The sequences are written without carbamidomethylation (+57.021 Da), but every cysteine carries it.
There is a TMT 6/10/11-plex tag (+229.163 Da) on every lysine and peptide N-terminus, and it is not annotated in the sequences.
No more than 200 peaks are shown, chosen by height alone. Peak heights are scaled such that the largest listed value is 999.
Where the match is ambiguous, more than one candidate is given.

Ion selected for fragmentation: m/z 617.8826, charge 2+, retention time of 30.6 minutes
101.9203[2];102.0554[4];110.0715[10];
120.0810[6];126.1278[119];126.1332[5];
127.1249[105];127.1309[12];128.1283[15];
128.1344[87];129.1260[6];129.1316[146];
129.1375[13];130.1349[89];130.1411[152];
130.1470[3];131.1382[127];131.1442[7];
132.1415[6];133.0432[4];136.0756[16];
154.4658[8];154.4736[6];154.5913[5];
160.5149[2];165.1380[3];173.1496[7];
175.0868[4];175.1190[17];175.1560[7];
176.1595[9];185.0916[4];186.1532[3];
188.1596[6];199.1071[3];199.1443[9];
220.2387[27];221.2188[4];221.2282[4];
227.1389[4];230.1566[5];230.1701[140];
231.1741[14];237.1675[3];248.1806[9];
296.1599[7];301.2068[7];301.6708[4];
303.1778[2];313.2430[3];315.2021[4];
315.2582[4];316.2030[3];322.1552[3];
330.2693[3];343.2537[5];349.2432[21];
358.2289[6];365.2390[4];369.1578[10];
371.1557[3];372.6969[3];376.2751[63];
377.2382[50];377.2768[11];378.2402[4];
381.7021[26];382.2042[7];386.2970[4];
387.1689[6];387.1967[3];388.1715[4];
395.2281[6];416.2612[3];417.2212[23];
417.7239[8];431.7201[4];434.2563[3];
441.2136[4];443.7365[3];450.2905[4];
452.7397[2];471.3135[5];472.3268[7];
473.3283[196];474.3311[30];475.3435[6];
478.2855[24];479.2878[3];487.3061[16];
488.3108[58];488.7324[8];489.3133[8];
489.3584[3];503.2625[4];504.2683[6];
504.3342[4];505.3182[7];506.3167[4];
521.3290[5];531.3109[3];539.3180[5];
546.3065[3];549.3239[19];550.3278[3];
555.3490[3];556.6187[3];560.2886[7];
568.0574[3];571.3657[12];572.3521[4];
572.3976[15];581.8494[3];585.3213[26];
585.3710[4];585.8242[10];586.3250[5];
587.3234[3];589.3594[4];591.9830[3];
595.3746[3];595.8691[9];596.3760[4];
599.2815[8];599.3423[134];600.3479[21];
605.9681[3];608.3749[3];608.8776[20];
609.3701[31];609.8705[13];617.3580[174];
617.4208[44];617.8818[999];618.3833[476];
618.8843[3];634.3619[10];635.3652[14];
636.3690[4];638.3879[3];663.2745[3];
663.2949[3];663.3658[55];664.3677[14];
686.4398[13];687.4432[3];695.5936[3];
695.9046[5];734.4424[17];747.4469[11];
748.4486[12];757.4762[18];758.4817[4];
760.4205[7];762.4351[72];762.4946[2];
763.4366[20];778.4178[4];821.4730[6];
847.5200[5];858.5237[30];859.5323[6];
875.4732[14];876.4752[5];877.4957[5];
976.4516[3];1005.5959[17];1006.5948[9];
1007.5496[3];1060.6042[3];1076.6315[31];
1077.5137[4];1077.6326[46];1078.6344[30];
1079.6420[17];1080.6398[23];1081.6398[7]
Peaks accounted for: 376.2751 [y1] | 473.3283 [y2] | 572.3976 [y3] | 686.4398 [y4] | 757.4762 [y5] | 858.5237 [y6] | 377.2382 [b1] | 478.2855 [b2] | 549.3239 [b3] | 663.3658 [b4] | 762.4351 [b5] | 531.3109 [b3-H2O] | 349.2432 [a1] | 450.2905 [a2] | 521.3290 [a3] | 734.4424 [a5] | 608.8776 [prec-H2O++] | 609.3701 [prec-NH3++] | 617.8818 [prec++] | 120.0810 [imm(F)] | 230.1701 [cleaved tag] | 126.1278 [tag reporter] | 126.1332 [tag reporter] | 127.1249 [tag reporter] | 127.1309 [tag reporter] | 128.1283 [tag reporter] | 128.1344 [tag reporter] | 129.1260 [tag reporter] | 129.1316 [tag reporter] | 129.1375 [tag reporter] | 130.1349 [tag reporter] | 130.1411 [tag reporter] | 130.1470 [tag reporter] | 131.1382 [tag reporter] | 131.1442 [tag reporter] | 132.1415 [tag reporter iso1] | 231.1741 [cleaved tag iso1] | 377.2768 [y1 iso1] | 378.2402 [b1 iso1] | 474.3311 [y2 iso1] | 479.2878 [b2 iso1] | 550.3278 [b3 iso1] | 609.8705 [prec-NH3++ iso1] | 618.3833 [prec++ iso1] | 618.8843 [prec++ iso2] | 664.3677 [b4 iso1] | 687.4432 [y4 iso1] | 758.4817 [y5 iso1] | 763.4366 [b5 iso1] | 859.5323 [y6 iso1]
Rank 1: FTANVPK
ID confidence: 99%
PTMs: only the fixed ones
Formula: C52[13C]8H97N11[15N]2O14
Theoretical neutral mass: 1233.7487 Da
Error: +1.6 ppm
Bond coverage: 6 of 6
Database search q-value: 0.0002

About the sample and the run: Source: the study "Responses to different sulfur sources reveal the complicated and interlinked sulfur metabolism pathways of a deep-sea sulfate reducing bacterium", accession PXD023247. Source organism: Oceanidesulfovibrio marinus. Conditions of this sample: run type: fraction series; strain: CS1; material: cells. The proteins had been digested by trypsin. Instrument: Q Exactive Plus; fragmentation: HCD.